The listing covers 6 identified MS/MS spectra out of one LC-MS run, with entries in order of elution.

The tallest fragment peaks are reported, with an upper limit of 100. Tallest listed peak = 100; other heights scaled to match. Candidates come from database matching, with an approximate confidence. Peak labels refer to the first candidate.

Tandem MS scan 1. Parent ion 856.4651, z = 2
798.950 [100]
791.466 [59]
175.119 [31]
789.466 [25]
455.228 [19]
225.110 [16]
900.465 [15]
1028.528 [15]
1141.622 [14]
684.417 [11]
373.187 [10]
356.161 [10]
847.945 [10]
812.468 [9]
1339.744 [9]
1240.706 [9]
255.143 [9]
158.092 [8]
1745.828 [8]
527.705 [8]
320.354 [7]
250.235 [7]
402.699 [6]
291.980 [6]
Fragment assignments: 175.119 (y1) | 900.465 (y10) | 1028.528 (y11) | 1141.622 (y12) | 1339.744 (y14) | 798.950 (y16^2+) | 373.187 (b3) | 684.417 (b6) | 812.468 (b7) | 158.092 (y1-NH3) | 356.161 (b3-NH3) | 455.228 (b4-NH3) | 847.945 (precursor-NH3^2+)
Peptide: DTRVVIQGGQAGVNAAR
Estimated confidence: highly likely, 90%
Intensity explained: 62%; Cleavages seen: 6 of 16; Organism: Nitrospira moscoviensis; Precursor neutral mass: 1710.916 Da

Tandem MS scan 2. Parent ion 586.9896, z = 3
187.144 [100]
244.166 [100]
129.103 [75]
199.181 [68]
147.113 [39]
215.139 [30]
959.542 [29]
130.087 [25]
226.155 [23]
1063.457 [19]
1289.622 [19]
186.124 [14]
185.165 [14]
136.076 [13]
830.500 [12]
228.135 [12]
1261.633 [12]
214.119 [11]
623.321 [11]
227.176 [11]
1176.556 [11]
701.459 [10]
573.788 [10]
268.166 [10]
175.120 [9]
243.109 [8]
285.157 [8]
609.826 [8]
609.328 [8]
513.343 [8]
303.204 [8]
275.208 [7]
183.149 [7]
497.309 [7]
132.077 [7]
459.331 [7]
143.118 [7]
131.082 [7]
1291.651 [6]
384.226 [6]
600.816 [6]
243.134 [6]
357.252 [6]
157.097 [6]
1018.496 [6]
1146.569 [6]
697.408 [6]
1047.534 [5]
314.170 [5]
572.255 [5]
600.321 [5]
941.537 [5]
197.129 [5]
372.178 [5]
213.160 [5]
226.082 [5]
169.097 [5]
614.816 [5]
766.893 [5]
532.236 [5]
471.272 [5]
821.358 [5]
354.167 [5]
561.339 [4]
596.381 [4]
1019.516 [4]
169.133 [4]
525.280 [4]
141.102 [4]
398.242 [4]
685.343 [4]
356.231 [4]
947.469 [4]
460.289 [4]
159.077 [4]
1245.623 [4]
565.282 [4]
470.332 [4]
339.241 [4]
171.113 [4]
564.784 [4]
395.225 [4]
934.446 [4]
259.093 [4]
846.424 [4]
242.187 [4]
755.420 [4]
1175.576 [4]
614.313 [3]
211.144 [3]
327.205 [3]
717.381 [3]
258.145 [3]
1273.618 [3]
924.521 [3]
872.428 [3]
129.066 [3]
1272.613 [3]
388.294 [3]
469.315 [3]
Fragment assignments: 147.113 (y1) | 244.166 (y2) | 357.252 (y3) | 470.332 (y4) | 766.893 (y13^2+) | 227.176 (b2) | 1289.622 (b11) | 129.103 (y1-H2O) | 130.087 (y1-NH3) | 226.155 (y2-H2O) | 339.241 (y3-H2O) | 1272.613 (b11-NH3) | 199.181 (a2) | 1261.633 (a11) | 136.076 (immonium Y) | 1273.618 (b11-NH3 isotope)
Peptide: LINQSQGYRNDILPK
Estimated confidence: highly likely, 90%
Intensity explained: 39%; Cleavages seen: 5 of 14; Organism: Nitrospira moscoviensis; Precursor neutral mass: 1757.947 Da
Likely also present: TLEELEALKK (2+), giving 215.139 (b2) | 275.208 (y2) | 388.294 (y3) | 459.331 (y4) | 701.459 (y6) | 830.500 (y7) | 959.542 (y8)

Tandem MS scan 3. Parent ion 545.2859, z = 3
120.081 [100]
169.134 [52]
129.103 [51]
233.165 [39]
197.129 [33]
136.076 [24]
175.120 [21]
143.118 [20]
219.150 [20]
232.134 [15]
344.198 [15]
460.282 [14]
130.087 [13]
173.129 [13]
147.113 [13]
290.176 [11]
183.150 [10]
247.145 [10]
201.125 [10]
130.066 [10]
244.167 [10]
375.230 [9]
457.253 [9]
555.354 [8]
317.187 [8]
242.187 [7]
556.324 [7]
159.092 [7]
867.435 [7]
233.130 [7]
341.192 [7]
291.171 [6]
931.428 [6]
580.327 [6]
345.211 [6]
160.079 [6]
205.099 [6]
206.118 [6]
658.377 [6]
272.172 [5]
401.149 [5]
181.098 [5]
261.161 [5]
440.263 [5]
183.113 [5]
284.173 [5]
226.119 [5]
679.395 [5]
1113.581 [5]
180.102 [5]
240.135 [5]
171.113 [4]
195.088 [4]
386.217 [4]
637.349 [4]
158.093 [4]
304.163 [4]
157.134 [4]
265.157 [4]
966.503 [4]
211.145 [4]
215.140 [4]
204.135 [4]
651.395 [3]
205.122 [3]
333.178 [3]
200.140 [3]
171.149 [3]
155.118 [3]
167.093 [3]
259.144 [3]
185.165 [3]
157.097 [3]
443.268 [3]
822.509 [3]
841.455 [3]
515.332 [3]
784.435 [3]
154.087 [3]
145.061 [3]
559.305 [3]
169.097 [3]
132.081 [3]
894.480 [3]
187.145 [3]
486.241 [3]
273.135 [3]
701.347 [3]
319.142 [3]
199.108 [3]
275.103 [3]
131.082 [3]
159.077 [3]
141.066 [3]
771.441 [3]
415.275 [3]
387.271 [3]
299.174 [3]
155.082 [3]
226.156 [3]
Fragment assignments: 147.113 (y1) | 284.173 (y2) | 341.192 (y3) | 440.263 (y4) | 701.347 (y6) | 931.428 (y8) | 261.161 (b2) | 129.103 (y1-H2O) | 130.087 (y1-NH3) | 867.435 (y8-CH4SO) | 966.503 (y9-CH4SO) | 233.165 (a2) | 344.198 (PVF internal) | 443.268 (PVFV internal) | 120.081 (immonium F)
Peptide: FIPVFVTENM(+15.99)VGHK
Estimated confidence: almost certain, 99%
Intensity explained: 33%; Cleavages seen: 7 of 13; Organism: Nitrospira moscoviensis; Precursor neutral mass: 1632.836 Da

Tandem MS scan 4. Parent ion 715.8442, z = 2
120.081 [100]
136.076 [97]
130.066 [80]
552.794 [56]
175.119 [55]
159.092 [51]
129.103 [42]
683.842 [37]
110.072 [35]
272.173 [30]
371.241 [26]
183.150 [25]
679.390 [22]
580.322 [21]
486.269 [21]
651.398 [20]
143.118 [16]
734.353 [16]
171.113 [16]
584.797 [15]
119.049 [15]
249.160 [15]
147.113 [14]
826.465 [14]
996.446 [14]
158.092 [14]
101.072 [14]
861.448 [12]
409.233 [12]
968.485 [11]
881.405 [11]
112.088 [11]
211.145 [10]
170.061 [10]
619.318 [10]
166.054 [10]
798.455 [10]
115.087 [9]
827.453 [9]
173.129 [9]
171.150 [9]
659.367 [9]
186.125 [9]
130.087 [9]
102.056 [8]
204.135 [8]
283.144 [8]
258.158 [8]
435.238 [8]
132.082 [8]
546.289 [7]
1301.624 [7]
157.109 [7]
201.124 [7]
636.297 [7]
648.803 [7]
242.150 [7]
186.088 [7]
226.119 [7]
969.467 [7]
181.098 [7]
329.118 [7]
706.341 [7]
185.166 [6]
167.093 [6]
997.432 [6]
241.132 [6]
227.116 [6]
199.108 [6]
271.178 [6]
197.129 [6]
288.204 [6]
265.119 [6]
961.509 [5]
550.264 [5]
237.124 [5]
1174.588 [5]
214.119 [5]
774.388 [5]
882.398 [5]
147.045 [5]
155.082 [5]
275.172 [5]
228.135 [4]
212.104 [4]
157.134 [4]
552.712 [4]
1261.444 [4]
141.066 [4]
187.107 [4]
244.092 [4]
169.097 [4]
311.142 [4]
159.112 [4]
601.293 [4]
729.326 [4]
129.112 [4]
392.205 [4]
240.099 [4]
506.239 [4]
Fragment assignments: 175.119 (y1) | 288.204 (y2) | 435.238 (y3) | 550.264 (y4) | 584.797 (y9^2+) | 506.239 (b4) | 881.405 (b7) | 996.446 (b8) | 157.109 (y1-H2O) | 158.092 (y1-NH3) | 271.178 (y2-NH3) | 371.241 (y3-CH4SO) | 486.269 (y4-CH4SO) | 601.293 (y5-CH4SO) | 861.448 (y7-CH4SO) | 552.794 (y9-CH4SO^2+) | 683.842 (precursor-CH4SO^2+) | 112.088 (immonium R-NH3) | 120.081 (immonium F) | 129.112 (immonium R)
Peptide: FDSRFLDDM(+15.99)LR
Estimated confidence: almost certain, 99%
Intensity explained: 30%; Cleavages seen: 6 of 10; Precursor neutral mass: 1429.674 Da

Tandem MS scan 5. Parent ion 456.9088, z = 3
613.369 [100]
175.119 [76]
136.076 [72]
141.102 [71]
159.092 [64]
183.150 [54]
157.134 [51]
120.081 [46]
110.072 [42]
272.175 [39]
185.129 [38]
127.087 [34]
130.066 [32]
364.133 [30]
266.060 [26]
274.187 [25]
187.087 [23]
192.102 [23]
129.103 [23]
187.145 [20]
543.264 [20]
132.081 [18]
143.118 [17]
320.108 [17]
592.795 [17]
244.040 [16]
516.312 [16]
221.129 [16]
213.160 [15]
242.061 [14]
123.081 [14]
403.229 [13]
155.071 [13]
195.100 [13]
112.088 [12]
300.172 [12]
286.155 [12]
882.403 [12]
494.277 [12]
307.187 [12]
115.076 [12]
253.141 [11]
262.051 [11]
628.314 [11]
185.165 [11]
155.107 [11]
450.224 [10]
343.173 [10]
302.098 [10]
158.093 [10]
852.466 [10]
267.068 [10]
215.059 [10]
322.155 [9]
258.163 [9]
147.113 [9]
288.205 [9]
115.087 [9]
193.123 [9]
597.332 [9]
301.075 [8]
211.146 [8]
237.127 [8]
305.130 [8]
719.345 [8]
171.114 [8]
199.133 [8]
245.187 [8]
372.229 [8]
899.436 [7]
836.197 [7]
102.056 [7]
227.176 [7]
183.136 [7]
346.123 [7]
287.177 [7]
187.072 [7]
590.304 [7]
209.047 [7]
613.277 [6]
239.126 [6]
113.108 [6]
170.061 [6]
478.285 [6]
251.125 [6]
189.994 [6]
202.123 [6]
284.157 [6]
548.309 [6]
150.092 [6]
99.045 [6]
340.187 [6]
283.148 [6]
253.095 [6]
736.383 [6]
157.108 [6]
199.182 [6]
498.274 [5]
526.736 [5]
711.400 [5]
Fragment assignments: 175.119 (y1) | 478.285 (y3) | 736.383 (y5) | 899.436 (y6) | 450.224 (y6^2+) | 543.264 (y7^2+) | 592.795 (y8^2+) | 628.314 (y9^2+) | 185.129 (b2) | 157.108 (y1-H2O) | 158.093 (y1-NH3) | 590.304 (y4-NH3) | 719.345 (y5-NH3) | 882.403 (y6-NH3) | 157.134 (a2) | 102.056 (immonium E) | 112.088 (immonium R-NH3) | 120.081 (immonium F) | 136.076 (immonium Y) | 159.092 (immonium W)
Peptide: LAVWYEEFRR
Estimated confidence: almost certain, 99%
Intensity explained: 30%; Cleavages seen: 7 of 9; Organism: Nitrospira moscoviensis; Precursor neutral mass: 1367.705 Da

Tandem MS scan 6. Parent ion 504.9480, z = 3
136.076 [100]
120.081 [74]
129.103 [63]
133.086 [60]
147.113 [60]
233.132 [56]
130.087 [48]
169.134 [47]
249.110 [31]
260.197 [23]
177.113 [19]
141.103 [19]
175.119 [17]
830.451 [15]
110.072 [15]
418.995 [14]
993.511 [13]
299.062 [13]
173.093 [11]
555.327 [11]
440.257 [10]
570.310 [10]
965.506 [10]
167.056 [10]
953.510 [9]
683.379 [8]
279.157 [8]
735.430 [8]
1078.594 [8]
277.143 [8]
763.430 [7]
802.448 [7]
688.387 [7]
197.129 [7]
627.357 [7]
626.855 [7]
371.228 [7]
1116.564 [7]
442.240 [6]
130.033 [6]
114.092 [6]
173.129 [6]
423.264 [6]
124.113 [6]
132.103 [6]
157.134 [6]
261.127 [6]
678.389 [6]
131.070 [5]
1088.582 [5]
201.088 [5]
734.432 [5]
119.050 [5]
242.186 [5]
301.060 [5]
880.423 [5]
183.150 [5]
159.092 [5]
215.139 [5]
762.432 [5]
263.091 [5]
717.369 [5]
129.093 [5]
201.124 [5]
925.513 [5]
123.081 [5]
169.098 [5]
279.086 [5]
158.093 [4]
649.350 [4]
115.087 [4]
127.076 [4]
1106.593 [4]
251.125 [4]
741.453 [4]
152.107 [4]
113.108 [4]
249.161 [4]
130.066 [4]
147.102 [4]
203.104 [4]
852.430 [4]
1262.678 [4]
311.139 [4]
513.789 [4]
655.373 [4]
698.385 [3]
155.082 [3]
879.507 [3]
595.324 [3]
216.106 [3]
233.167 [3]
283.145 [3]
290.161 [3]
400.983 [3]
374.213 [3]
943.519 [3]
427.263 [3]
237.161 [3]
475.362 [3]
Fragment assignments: 147.113 (y1) | 260.197 (y2) | 423.264 (y3) | 698.385 (y5) | 570.310 (y9^2+) | 626.855 (y10^2+) | 261.127 (b2) | 374.213 (b3) | 943.519 (b8) | 129.103 (y1-H2O) | 130.087 (y1-NH3) | 242.186 (y2-H2O) | 197.129 (b2-CH4SO) | 683.379 (b6-NH3) | 879.507 (b8-CH4SO) | 233.132 (a2) | 442.240 (GRLD internal) | 120.081 (immonium F) | 136.076 (immonium Y) | 627.357 (y10^2+ isotope)
Peptide: M(+15.99)ILGRLDQFYLK
Estimated confidence: almost certain, 99%
Intensity explained: 44%; Cleavages seen: 7 of 11; Organism: Nitrospira moscoviensis; Precursor neutral mass: 1511.822 Da

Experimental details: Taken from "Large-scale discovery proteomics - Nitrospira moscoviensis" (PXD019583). Sample: Nitrospira moscoviensis. The sample: strain: M-1; genome: NZ_CP011801.1; material: cells; medium: NOB mineral salts medium with nitrite; setting: membrane bioreactor, steady state; extract: membrane protein fraction (DDM solubilised). The enzyme used for digestion was trypsin. For these measurements the instrument was Q Exactive.